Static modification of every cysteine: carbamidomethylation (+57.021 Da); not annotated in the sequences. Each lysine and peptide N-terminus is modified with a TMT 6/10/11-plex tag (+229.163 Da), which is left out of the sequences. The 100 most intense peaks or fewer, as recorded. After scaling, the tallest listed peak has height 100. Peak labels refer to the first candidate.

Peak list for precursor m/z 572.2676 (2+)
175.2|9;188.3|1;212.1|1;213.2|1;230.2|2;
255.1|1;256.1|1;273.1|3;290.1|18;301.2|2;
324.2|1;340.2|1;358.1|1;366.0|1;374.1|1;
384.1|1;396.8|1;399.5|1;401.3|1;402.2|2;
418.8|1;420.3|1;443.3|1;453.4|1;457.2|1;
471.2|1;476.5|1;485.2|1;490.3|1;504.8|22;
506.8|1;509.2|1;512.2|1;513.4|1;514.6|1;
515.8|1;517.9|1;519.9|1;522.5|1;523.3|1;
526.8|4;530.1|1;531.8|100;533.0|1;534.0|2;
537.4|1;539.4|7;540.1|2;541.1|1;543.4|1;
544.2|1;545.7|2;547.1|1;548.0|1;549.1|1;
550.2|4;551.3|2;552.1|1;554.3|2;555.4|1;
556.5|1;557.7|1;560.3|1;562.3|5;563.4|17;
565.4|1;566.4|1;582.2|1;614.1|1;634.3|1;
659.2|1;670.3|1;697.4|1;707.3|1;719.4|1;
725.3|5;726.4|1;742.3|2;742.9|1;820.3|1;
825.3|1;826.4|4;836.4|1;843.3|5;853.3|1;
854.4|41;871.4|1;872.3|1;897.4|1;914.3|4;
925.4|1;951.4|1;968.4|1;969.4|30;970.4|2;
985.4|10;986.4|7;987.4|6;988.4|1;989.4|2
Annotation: y1 at 175.2, y2 at 290.1, y6 at 843.3, b3 at 562.3, b4 at 725.3, b5 at 854.4, b6 at 969.4, p-H2O++ at 563.4, b4 isotope at 726.4, b6 isotope at 970.4
Proposed peptide: ATCYEDR (99%)
Elemental formula: C44[13C]4H75N12[15N]O17S
Mass error: -2.0 ppm
Matched intensity: 37%
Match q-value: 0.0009
From protein: Coagulation factor XII (F12, D3ZTE0)
Order not shown by the fragments: T2-C3

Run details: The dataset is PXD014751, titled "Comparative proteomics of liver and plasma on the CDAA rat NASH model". The material is from Rattus norvegicus. Sample conditions: strain: Han Wistar (RjHan:WI); time: 12 weeks on diet; diet: CDAA and CSAA animals mixed in one TMT plex. Digestion enzyme: trypsin. Fragmentation: CID; instrument: Orbitrap Fusion Lumos. Fragment masses are of low resolution, good to about 0.5 m/z.